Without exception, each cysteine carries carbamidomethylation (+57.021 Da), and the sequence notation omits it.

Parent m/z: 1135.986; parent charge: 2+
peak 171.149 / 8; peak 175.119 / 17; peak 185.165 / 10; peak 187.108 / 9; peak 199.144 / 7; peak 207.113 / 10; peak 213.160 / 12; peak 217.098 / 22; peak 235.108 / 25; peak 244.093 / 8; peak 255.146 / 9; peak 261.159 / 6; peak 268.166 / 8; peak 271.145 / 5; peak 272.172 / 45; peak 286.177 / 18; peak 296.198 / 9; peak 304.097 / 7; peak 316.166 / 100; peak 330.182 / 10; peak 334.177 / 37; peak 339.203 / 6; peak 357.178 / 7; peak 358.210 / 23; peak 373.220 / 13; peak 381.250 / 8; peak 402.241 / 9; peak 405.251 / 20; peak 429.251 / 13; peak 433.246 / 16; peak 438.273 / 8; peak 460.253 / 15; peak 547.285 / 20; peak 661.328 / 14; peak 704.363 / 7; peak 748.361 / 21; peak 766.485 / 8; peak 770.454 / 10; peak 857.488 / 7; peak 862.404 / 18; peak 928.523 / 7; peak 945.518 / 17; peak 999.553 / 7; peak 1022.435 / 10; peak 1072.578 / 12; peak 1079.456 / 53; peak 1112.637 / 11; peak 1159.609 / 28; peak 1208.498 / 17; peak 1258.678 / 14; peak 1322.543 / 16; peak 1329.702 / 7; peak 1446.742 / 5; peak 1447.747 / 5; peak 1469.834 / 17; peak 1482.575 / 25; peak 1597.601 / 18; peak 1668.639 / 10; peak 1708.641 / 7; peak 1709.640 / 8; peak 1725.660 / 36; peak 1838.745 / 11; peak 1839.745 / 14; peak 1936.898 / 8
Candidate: FSVVLGADCNEGCNSNSSTPR - 90%
PTMs: only the fixed ones | Elemental formula: C90H143N29O36S2 | Matched intensity: 72% | Backbone bonds with an ion: 19 of 20 | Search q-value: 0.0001 | Source protein: Fusobacterium outer membrane protein family (HMPREF0397_1154, D5RD69) | Protein's organism: Fusobacterium nucleatum | Precursor neutral mass: 2269.957 Da
Fragment annotation:
175.119 y(1)
272.172 y(2)
373.220 y(3)
460.253 y(4)
547.285 y(5)
661.328 y(6)
748.361 y(7)
862.404 y(8)
1022.435 y(9)
1079.456 y(10)
1208.498 y(11)
1322.543 y(12)
1482.575 y(13)
1597.601 y(14)
1668.639 y(15)
1725.660 y(16)
1838.745 y(17)
235.108 b(2)
334.177 b(3)
433.246 b(4)
255.146 y(2)-NH3
1708.641 y(16)-NH3
217.098 b(2)-H2O
316.166 b(3)-H2O
207.113 a(2)
405.251 a(4)
171.149 internal VV-CO
185.165 internal VL-CO
187.108 internal SV
199.144 internal VV
213.160 internal VL
244.093 internal NE
268.166 internal SVV-H2O
286.177 internal SVV
357.178 internal LGAD
1709.640 y(16)-NH3 13C
1839.745 y(17) 13C

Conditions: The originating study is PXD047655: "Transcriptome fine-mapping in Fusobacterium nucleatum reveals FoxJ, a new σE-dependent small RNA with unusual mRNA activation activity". Species sampled: Fusobacterium nucleatum subsp. nucleatum ATCC 23726. The study maps transcript 5' and 3' ends in Fusobacterium nucleatum and characterises FoxJ, a sigma E-dependent small RNA. Proteomics compared cells overexpressing FoxJ from a plasmid with empty-plasmid controls, by analysis of an excised SDS gel band and by label-free total proteome analysis. The sample: strain: ATCC 23726; material: cells; genome: NZ_CP028109.1. Digested with trypsin. Fragmentation was carried out by HCD, with Orbitrap Fusion as the instrument.